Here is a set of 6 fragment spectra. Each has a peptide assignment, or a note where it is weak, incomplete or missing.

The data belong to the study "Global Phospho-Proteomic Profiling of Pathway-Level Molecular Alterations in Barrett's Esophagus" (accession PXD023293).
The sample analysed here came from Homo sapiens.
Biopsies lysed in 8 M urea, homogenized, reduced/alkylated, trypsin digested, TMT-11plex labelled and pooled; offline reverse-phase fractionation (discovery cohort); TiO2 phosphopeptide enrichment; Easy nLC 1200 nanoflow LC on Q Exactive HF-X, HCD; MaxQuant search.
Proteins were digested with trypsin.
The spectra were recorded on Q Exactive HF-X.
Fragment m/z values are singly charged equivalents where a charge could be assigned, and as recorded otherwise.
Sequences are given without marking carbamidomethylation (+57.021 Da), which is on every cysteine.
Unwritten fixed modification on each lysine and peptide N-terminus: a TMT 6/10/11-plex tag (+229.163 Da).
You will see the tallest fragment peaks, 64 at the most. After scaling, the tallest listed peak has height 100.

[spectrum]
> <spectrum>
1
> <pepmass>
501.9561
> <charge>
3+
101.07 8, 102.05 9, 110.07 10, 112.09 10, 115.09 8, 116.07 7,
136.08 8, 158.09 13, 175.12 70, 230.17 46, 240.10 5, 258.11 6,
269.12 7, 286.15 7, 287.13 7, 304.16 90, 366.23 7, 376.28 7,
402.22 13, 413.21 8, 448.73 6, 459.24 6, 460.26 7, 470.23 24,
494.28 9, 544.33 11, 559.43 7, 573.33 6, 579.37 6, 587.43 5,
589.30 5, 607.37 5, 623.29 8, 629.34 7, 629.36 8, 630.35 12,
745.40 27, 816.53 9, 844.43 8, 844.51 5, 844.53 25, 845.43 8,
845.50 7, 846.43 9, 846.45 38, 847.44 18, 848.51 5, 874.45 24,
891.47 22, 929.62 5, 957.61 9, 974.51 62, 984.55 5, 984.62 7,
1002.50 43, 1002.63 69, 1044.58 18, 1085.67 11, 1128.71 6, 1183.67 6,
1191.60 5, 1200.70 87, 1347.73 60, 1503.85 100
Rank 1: KQELQDER
Certainty: secure
Elemental formula: C58[13C]8H112N16[15N]2O21
Theoretical neutral mass: 1502.8459 Da
Share of listed intensity explained: 45%
Bond coverage: 6 of 7
Peaks accounted for: prec 1503.85 | y2 304.16 | b6 1200.70 | y1 175.12 | whole tag 230.17 | b3 844.53 | y1-NH3 158.09 | b5 1085.67 | immonium R-NH3 112.09 | b4 957.61 | a3 816.53 | immonium E 102.05 | immonium Q 101.07 | y2-H2O 286.15 | a1 559.43 | y2-NH3 287.13 | b6-NH3 1183.67 | a4 929.62 | b1 587.43

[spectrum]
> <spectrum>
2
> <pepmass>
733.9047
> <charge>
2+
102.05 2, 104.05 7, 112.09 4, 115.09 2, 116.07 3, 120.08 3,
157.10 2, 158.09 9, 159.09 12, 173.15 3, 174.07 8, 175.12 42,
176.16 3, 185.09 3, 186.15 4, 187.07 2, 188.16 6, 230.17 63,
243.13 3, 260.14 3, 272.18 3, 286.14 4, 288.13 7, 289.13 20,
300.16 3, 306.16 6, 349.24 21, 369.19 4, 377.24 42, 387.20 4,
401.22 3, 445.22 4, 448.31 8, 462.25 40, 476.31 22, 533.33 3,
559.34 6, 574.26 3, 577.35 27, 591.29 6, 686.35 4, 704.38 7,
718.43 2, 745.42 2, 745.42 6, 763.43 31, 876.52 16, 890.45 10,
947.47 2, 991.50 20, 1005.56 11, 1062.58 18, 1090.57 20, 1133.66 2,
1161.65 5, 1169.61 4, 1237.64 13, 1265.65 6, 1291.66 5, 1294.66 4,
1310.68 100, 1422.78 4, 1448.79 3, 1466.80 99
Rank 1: FVTWIEGVMR
Certainty: secure
Elemental formula: C66[13C]4H108N15[15N]O16S
Theoretical neutral mass: 1465.7954 Da
Share of listed intensity explained: 77%
Bond coverage: 9 of 9
Peaks accounted for: prec 1466.80 | whole tag 230.17 | y1 175.12 | b1 377.24 | y4 462.25 | b4 763.43 | b3 577.35 | b2 476.31 | a1 349.24 | y2-NH3 289.13 | y9 1090.57 | y8 991.50 | b7 1062.58 | b5 876.52 | immonium W 159.09 | b6 1005.56 | y7 890.45 | y1-NH3 158.09 | a2 448.31 | immonium M 104.05 | int TW 288.13 | y6 704.38 | b4-H2O 745.42 | y5 591.29 | y2 306.16 | b3-H2O 559.34 | b8 1161.65 | int EGV 286.14 | y4-NH3 445.22 | immonium R-NH3 112.09 | int VTW-H2O 369.19 | int VTW 387.20 | int IEG 300.16 | int IE 243.13 | immonium F 120.08 | int TWI 401.22 | y5-NH3 574.26 | int TW-CO 260.14 | a8 1133.66 | int EG 187.07 | immonium E 102.05 | int GV 157.10

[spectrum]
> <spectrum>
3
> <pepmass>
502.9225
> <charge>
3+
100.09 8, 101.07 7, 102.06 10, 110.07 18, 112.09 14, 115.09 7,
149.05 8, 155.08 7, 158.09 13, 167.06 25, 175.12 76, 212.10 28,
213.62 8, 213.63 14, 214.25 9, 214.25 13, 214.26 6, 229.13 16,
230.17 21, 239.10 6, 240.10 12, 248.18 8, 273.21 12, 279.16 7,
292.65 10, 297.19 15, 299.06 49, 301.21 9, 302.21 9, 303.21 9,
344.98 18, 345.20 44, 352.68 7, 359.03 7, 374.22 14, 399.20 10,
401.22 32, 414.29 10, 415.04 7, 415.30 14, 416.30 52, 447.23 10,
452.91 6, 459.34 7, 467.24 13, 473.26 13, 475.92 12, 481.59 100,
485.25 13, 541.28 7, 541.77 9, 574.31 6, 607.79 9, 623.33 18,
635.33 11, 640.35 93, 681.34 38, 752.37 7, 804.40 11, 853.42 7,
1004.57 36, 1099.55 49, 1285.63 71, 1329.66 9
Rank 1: NQTTEM[Oxidation]RPER
Certainty: probable
Elemental formula: C57[13C]4H104N19[15N]O22S
Theoretical neutral mass: 1505.7459 Da
Share of listed intensity explained: 35%
Bond coverage: 4 of 9
Peaks accounted for: prec-CH4SO^3 481.59 | y5-CH4SO 640.35 | y1 175.12 | y9-CH4SO 1099.55 | y3 401.22 | whole tag 230.17 | immonium R-NH3 112.09 | y1-NH3 158.09 | immonium E 102.06 | immonium Q 101.07 | y5^2 352.68 | y4^2 279.16

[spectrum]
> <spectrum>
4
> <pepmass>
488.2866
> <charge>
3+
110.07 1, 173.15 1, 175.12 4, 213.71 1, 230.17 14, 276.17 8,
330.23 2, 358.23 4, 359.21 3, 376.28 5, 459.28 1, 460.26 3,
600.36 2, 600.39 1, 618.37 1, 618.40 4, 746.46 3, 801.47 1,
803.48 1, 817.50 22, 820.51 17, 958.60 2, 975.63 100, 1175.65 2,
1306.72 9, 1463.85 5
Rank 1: AVCEEKIR
Certainty: favoured
Peaks accounted for: whole tag 230.17 | y1 175.12 | b6 1175.65

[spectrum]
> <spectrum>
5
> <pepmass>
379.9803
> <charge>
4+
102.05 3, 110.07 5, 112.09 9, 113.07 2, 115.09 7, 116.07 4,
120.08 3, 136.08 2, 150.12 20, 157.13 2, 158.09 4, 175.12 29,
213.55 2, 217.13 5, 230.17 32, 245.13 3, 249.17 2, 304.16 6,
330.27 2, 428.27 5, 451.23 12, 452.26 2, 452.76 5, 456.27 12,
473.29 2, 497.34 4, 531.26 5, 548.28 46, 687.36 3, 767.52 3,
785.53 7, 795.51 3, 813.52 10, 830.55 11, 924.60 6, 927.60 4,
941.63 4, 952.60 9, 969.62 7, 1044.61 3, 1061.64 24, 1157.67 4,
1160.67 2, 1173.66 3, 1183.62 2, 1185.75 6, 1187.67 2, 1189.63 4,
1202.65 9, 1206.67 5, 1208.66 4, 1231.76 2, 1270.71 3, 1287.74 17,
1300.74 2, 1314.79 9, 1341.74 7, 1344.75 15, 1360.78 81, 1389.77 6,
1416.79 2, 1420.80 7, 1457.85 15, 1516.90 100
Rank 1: PEKRPFER
Certainty: secure
Elemental formula: C63[13C]8H115N17[15N]2O17
Theoretical neutral mass: 1515.8927 Da
Share of listed intensity explained: 53%
Bond coverage: 6 of 7
Peaks accounted for: prec 1516.90 | y4 548.28 | whole tag 230.17 | y1 175.12 | y6 1061.64 | b2 456.27 | y3 451.23 | b3 813.52 | immonium R-NH3 112.09 | b4-NH3 952.60 | b4 969.62 | a3 785.53 | y2 304.16 | a2 428.27 | y4-NH3 531.26 | y1-NH3 158.09 | a4 941.63 | y7-NH3 1173.66 | y5-NH3 687.36 | immonium F 120.08 | immonium E 102.05 | y6-NH3 1044.61 | b3-H2O 795.51

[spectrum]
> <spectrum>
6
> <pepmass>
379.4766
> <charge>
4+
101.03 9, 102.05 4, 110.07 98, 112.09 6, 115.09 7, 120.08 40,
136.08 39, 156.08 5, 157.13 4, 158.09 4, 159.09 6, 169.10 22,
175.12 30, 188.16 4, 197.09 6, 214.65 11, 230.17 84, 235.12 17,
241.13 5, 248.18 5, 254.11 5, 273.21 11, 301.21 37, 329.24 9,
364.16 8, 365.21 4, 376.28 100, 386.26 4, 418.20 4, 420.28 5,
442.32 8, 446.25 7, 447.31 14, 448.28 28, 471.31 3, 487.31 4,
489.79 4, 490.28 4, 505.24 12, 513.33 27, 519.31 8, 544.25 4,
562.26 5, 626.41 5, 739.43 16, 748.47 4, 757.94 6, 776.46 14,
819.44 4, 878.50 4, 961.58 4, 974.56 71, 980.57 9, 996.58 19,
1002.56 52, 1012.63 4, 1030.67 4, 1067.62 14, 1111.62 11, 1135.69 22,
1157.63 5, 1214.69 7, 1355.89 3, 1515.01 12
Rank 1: AFATRPEHK
Certainty: secure
Elemental formula: C63[13C]8H113N17[15N]2O17
Theoretical neutral mass: 1513.8771 Da
Share of listed intensity explained: 66%
Bond coverage: 6 of 8
Peaks accounted for: y1 376.28 | immonium H 110.07 | whole tag 230.17 | a7 974.56 | b7 1002.56 | immonium F 120.08 | b1 301.21 | b2 448.28 | y2 513.33 | y6 996.58 | y4 739.43 | y7 1067.62 | b5 776.46 | a1 273.21 | b3 519.31 | int PEH 364.16 | y8 1214.69 | immonium R-NH3 112.09 | prec^2 757.94 | a2 420.28 | y6-H2O^2 489.79 | y6-NH3^2 490.28 | y5-NH3 878.50 | a5 748.47 | immonium E 102.05